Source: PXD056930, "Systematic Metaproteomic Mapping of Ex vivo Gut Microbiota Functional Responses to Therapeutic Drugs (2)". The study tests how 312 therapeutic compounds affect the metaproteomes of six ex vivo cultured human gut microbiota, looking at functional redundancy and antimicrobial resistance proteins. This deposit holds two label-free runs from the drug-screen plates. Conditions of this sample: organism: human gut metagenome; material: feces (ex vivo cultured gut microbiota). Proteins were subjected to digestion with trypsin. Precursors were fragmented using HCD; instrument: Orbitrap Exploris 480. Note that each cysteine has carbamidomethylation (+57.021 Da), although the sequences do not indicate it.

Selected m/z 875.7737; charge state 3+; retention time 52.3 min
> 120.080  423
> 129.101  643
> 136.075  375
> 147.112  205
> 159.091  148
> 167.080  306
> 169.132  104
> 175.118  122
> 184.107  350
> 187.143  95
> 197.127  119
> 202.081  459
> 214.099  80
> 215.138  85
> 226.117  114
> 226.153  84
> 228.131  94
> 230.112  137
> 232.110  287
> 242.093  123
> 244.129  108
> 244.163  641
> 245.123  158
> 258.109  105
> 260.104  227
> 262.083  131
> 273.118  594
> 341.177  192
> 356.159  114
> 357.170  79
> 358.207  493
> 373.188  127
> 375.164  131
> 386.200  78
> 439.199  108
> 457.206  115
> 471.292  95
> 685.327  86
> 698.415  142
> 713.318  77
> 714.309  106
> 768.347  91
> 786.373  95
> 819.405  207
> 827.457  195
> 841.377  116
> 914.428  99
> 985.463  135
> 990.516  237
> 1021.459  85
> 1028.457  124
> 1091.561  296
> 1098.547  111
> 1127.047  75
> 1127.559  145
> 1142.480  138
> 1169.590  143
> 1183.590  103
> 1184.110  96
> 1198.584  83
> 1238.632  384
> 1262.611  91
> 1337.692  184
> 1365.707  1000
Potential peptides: {"QMLTQEQWDKVFTYENLINPK": "99%"}
Molecular formula: C119H181N29O36S
Theoretical neutral mass: 2624.2945 Da
Explained intensity: 59%
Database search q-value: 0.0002
Residues whose order the peaks leave open: Q1-M2, T4-K10
Labelled peaks: 129.101 y1-H2O | 244.163 y2 | 358.207 y3 | 120.080 immonium F | 1238.632 y10 | 136.075 immonium Y | 1091.561 y9 | 232.110 a2 | 990.516 y8 | 260.104 b2 | 147.112 y1 | 827.457 y7 | 341.177 y3-NH3 | 1337.692 y11 | 159.091 immonium W | 698.415 y6 | 1142.480 b9-H2O | 230.112 int. TQ | 373.188 b3 | 1028.457 b8-NH3 | 242.093 b2-H2O | 197.127 int. LT-H2O | 841.377 b7-H2O | 457.206 b4-NH3 | 356.159 b3-NH3 | 244.129 int. DK | 714.309 b6-NH3 | 258.109 int. QE | 1183.590 y19(2+) | 187.143 int. LT-CO | 471.292 y4 | 228.131 int. NL | 685.327 b11-H2O(2+) | 1021.459 b16(2+) | 215.138 int. LT | 226.153 y2-H2O | 713.318 b6-H2O | 1127.047 y18(2+)